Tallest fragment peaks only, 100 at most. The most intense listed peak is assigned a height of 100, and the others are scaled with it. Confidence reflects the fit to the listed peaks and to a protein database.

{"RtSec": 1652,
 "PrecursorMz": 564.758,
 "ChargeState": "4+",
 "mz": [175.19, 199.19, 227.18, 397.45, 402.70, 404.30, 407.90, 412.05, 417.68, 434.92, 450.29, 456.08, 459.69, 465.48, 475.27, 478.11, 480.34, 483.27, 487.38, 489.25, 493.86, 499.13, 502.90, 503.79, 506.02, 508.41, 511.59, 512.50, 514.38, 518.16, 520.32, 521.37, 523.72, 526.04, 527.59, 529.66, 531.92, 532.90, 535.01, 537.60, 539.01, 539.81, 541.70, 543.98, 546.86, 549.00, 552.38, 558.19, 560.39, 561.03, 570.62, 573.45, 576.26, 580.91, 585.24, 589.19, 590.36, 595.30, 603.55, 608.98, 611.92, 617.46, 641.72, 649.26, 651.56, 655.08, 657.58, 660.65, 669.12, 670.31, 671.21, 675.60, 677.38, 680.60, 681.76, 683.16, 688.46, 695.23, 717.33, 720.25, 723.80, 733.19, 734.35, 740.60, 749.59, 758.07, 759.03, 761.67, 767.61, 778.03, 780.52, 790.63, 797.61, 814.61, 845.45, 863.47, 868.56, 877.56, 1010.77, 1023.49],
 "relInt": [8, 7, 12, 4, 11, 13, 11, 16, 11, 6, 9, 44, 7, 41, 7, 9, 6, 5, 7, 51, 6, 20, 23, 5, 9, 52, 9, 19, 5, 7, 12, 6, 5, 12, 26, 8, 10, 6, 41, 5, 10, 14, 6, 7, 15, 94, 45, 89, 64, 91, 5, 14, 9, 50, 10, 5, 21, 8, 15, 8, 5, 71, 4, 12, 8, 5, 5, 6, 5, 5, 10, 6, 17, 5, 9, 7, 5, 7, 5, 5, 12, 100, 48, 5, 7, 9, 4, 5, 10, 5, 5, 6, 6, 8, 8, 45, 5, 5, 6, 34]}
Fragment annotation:
175.19 y1
404.30 y3
590.36 y5
677.38 y6
863.47 y8
1023.49 y9
512.50 y9 2+
580.91 y10 2+
649.26 y11 2+
681.76 y17 3+
576.26 b5
845.45 b7
549.00 b9 2+
617.46 b10 2+
508.41 b12 3+
527.59 b13 3+
877.56 b15 2+
717.33 y7-NH3
558.19 b5-H2O
539.81 b9-H2O 2+
560.39 precursor-H2O 4+
Rank 1: GRSC(cam)DRINHHC(cam)EGSSVQTR
Match probability: 0.99
Lower-ranked matches: none
Modified residues: carbamidomethylation on C4 and carbamidomethylation on C11; Calculated mass: 2255.0032 Da; Explained intensity: 39%; Protein: Thrombospondin-1 isoform X1 (THBS1, A0A6J0TZG4); Position in protein: 409-427; Precursor neutral mass: 2255.003 Da; Order not shown by the fragments: G1-R2, S3-D5, R6-I7, Q17-T18

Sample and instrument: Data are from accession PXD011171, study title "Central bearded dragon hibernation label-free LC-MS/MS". Sample origin: Pogona vitticeps. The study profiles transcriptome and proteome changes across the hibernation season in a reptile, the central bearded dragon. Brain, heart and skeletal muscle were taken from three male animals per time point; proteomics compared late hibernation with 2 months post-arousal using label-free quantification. Peptides were produced with trypsin as the protease. Run on Orbitrap Fusion Lumos. Expect fragment mass errors of up to 0.5 m/z.